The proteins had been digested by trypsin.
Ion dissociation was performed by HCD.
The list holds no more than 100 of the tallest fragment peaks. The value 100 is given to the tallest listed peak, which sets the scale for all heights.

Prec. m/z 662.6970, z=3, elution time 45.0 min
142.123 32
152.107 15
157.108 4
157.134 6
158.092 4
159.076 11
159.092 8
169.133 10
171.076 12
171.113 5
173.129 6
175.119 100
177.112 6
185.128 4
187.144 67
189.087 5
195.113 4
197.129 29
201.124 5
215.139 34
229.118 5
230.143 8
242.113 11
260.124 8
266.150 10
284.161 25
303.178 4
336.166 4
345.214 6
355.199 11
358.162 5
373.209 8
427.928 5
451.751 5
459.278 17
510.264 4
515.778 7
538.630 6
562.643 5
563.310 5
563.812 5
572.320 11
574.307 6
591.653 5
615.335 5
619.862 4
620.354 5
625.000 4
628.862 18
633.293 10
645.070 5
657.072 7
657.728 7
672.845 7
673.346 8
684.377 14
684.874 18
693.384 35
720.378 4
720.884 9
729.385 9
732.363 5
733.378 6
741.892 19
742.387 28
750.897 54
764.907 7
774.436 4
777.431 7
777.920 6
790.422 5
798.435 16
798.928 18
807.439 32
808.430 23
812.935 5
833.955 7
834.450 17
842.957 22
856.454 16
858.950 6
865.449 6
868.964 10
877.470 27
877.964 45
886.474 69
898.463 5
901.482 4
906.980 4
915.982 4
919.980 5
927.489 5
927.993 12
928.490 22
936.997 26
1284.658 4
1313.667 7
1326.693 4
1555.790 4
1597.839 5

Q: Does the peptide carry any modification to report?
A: No, there is none to report.

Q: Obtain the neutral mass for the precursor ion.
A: Subtract 1.00728 from the m/z and multiply the result by 3: 1985.069 Da.

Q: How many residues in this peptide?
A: It contains 18 residues.

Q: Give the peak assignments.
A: 175.119: y1 +R; 459.278: y4 +AGR; 230.143: y4++; 574.307: y5 +D; 451.751: y8++ +ATR; 515.778: y9++ +Q; 572.320: y10++ +L; 628.862: y11++ +L; 693.384: y12++ +E; 750.897: y13++ +D; 807.439: y14++ +L; 842.957: y15++ +A; 886.474: y16++ +S; 936.997: y17++ +T; 625.000: y17+++; 215.139: b2 +LT; 373.209: b4 +SA; 157.108: y1-H2O; 158.092: y1-NH3; 563.310: y10-H2O++; 563.812: y10-NH3++; 619.862: y11-H2O++; 620.354: y11-NH3++; 684.377: y12-H2O++; 684.874: y12-NH3++; 741.892: y13-H2O++; 742.387: y13-NH3++; 798.435: y14-H2O++; 798.928: y14-NH3++; 833.955: y15-H2O++; 834.450: y15-NH3++; 877.470: y16-H2O++; 877.964: y16-NH3++; 927.993: y17-H2O++; 928.490: y17-NH3++; 197.129: b2-H2O; 284.161: b3-H2O; 355.199: b4-H2O; 187.144: a2; 345.214: a4; 157.134: int. AL-CO; 159.076: int. SA; 171.076: int. TS-H2O; 185.128: int. AL; 189.087: int. TS; 201.124: int. LD-CO; 229.118: int. LD; 242.113: int. TSA-H2O; 260.124: int. TSA; 358.162: int. LDE

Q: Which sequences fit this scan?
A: LTSALDELLQATRDAGRR (confidence 99%)